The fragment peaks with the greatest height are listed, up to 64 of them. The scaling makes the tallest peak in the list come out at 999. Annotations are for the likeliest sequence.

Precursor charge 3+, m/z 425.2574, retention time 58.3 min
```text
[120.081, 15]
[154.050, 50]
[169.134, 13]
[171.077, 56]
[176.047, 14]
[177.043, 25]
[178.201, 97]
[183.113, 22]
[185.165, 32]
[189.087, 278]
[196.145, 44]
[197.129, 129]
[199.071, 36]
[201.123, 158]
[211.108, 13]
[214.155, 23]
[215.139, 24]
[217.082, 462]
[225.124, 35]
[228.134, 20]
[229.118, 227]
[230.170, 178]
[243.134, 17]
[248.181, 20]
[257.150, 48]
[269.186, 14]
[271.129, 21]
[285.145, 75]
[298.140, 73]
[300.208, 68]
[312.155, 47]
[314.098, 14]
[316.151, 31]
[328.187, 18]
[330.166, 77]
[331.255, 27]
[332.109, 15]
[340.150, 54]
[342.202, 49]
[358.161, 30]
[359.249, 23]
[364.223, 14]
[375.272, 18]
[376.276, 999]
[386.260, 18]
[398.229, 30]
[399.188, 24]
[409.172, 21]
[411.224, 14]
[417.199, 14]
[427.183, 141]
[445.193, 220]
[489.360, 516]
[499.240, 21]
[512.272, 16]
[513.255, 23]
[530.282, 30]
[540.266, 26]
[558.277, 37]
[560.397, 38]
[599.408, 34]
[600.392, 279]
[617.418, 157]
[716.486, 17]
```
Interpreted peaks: 376.276 y1 +K[TMT6plex] | 489.360 y2 +I | 617.418 y3 +Q | 716.486 y4 +V | 217.082 b2 +SE | 330.166 b3 +I | 445.193 b4 +D | 558.277 b5 +L | 359.249 y1-NH3 | 599.408 y3-H2O | 600.392 y3-NH3 | 199.071 b2-H2O | 312.155 b3-H2O | 427.183 b4-H2O | 540.266 b5-H2O | 189.087 a2 | 417.199 a4 | 530.282 a5 | 201.123 internal ID-CO | 215.139 internal EI-CO | 225.124 internal EI-H2O | 228.134 internal VQ | 229.118 internal ID | 243.134 internal EI | 328.187 internal DLV | 340.150 internal EID-H2O | 342.202 internal IDL | 358.161 internal EID | 230.170 tag ion
Sequence: SEIDLVQIK[TMT6plex]
Confidence: 0.99
Modified residues: a TMT 6/10/11-plex tag on K9 | Calculated monoisotopic mass: 1272.7492 Da | Bond coverage: 7 of 8 | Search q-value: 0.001 | Species: Mus musculus | Precursor neutral mass: 1272.750 Da

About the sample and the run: Species of origin: Mus musculus. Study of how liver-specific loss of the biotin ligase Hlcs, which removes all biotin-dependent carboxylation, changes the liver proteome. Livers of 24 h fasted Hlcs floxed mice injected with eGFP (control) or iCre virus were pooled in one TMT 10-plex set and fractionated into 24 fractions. Conditions of this sample: run type: fraction series; material: liver; genotype: Hlcs floxed; time: 24 h fasted; tmt mix: eGFP-injected control and iCre-injected Hlcs liver knockout; fraction: 18. Enzymatic digestion was performed using trypsin. Measured on Orbitrap Fusion Lumos (HCD).